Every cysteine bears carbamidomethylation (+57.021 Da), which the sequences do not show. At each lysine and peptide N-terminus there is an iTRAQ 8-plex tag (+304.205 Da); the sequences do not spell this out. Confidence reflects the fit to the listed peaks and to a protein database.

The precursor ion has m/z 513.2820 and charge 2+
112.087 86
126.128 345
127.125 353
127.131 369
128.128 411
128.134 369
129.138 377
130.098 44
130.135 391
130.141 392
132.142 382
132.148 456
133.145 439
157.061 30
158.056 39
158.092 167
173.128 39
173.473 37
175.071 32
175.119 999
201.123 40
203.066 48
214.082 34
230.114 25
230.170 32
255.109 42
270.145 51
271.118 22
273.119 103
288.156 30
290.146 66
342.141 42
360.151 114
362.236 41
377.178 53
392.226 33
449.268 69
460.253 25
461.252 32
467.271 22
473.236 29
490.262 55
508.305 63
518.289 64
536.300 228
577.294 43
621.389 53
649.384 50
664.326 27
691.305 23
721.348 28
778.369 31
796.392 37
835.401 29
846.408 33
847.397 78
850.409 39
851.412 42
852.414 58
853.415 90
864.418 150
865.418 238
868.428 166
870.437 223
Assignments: 175.119 is y1, 290.146 is y2, 377.178 is y3, 490.262 is y4, 577.294 is y5, 664.326 is y6, 362.236 is b1, 449.268 is b2, 536.300 is b3, 649.384 is b4, 158.092 is y1-NH3, 273.119 is y2-NH3, 360.151 is y3-NH3, 473.236 is y4-NH3, 518.289 is b3-H2O, 508.305 is a3, 621.389 is a4, 270.145 is int(SSL-H2O), 288.156 is int(SSL), 112.087 is immonium R-NH3
Candidates, best first:
- GSSLSDR, probability 0.99
Mods: only the fixed ones | Monoisotopic mass: 1024.5456 Da | Precursor mass error: +3.8 ppm | Cleavages seen: 6 of 6 | Order not shown by the fragments: none

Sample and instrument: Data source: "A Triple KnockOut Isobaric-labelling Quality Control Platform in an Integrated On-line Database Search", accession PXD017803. In terms of species, the sample is from Saccharomyces cerevisiae. The protein sample was treated with trypsin for digestion. The method of fragmentation was HCD.